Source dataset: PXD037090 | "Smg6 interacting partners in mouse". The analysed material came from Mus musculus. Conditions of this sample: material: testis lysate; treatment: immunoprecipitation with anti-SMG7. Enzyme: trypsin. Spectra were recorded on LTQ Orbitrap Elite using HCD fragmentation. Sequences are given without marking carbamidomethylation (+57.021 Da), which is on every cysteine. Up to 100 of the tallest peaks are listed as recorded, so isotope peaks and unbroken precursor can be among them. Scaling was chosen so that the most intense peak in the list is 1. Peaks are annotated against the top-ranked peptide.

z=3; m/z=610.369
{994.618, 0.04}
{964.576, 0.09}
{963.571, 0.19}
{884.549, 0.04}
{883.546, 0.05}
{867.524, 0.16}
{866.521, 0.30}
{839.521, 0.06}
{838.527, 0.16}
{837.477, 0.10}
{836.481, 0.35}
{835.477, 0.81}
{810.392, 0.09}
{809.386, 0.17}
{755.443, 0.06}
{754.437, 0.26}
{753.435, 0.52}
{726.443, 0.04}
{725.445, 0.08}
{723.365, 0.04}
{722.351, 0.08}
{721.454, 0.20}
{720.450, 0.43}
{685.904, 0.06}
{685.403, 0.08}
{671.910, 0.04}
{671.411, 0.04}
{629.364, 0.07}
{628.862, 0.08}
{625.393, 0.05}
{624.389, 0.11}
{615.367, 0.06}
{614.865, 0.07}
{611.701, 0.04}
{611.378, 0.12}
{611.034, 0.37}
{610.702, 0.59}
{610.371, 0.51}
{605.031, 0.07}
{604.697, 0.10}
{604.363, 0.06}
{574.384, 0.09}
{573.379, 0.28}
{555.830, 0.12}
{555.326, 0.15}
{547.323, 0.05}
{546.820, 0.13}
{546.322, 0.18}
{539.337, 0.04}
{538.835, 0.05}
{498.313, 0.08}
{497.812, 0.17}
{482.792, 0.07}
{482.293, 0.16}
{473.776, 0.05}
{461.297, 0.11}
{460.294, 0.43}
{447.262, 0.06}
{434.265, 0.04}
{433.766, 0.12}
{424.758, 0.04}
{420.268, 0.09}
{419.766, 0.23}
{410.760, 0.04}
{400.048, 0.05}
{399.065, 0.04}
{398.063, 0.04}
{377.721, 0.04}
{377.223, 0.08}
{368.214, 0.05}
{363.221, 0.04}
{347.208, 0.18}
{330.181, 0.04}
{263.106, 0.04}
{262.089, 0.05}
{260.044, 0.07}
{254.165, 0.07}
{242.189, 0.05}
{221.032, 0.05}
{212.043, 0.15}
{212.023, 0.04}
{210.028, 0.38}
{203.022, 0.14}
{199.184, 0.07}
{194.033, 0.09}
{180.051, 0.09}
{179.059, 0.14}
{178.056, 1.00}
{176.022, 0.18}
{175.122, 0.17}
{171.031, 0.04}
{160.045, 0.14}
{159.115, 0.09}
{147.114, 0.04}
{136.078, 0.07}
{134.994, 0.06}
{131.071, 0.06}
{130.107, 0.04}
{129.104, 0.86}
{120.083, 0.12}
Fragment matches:
175.122,y1 +R
460.294,y4 +ATL
573.379,y5 +I
963.571,y8 +RPH
482.293,y8 2+
538.835,y9 2+ +I
671.411,y11 2+ +HK
242.189,b2 +KI
753.435,b6
377.223,b6 2+
866.521,b7 +I
433.766,b7 2+
628.862,b10 2+ +RPH
685.403,b11 2+ +I
347.208,y6-NH3 2+
473.776,y8-NH3 2+
368.214,b6-H2O 2+
424.758,b7-H2O 2+
725.445,a6
838.527,a7
604.363,parent-H2O 3+
604.697,parent-NH3 3+
610.371,parent 3+
377.721,b6 2+ 13C
434.265,b7 2+ 13C
461.297,y4 13C
482.792,y8 2+ 13C
539.337,y9 2+ 13C
574.384,y5 13C
605.031,parent-NH3 3+ 13C
610.702,parent 3+ 13C
611.034,parent 3+ 13C2
629.364,b10 2+ 13C
671.910,y11 2+ 13C
685.904,b11 2+ 13C
726.443,a6 13C
754.437,b6 13C
755.443,b6 13C2
867.524,b7 13C
964.576,y8 13C
Possible peptides:
1. KIVM[Oxidation]HKIRPHIATLR	0.90
Matched intensity: 41%; Cleavages seen: 7 of 14; Organism: Mus musculus; Residues the ladder does not order: K1-I2, V3-M4, H5-K6, R8-H10, A12-L14